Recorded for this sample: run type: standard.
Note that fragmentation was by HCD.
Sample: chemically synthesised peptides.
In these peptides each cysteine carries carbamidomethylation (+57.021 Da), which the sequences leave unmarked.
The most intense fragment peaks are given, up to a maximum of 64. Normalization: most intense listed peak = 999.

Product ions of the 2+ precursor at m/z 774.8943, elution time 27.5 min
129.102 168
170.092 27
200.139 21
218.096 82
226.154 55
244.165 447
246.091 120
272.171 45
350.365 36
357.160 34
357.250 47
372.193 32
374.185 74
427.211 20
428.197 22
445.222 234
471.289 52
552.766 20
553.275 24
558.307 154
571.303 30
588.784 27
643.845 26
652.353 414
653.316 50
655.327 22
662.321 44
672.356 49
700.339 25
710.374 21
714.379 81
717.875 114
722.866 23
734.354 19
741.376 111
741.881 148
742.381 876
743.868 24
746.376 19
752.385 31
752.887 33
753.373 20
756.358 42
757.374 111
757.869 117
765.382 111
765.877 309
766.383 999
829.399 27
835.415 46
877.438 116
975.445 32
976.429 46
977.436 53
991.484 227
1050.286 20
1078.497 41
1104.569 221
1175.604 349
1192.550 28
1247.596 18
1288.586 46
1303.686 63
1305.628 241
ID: NMKALNYNENLPK
Confidence: 99%
Could also be: n/a
Mods: none
Chemical formula: C67H109N19O21S
Calculated monoisotopic mass: 1547.7766 Da
Mass error: -1.7 ppm
Neutral mass: 1547.774 Da
Peaks accounted for: 766.383 (parent-NH3++), 244.165 (y2), 652.353 (y11++), 1175.604 (y10), 1305.628 (b11), 445.222 (b4), 991.484 (y8), 1104.569 (y9), 129.102 (y1-H2O), 558.307 (b5), 246.091 (b2), 877.438 (y7), 717.875 (y12++), 218.096 (a2), 714.379 (y6), 374.185 (b3), 226.154 (y2-H2O), 471.289 (y4), 653.316 (b11++), 672.356 (b6), 357.250 (y3), 835.415 (b7), 1288.586 (b11-NH3), 1078.497 (b9), 357.160 (b3-NH3), 1192.550 (b10), 643.845 (y11-NH3++), 655.327 (b6-NH3), 428.197 (b4-NH3), 200.139 (internal KA), 427.211 (b4-H2O)